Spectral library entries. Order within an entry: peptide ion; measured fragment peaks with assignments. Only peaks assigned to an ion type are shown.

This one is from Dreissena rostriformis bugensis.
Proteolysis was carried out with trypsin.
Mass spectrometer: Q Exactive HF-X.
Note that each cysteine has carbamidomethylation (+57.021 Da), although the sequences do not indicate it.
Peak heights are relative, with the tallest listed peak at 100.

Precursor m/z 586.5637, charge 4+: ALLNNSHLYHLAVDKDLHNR
110.072 27 <imm(H)>
136.075 20 <imm(Y)>
157.134 100 <a2>
175.118 23 <y1>
185.128 51 <b2>
289.161 16 <y2>
426.218 19 <y3>
505.251 30 <b9-17^2>
534.279 19 <y9^2>
539.306 34 <y4>
654.329 27 <y5>
740.884 16 <y12^2>
782.421 18 <y6>
897.452 27 <y7>
996.529 21 <y8>
1067.554 19 <y9>
How sure: very high, 99%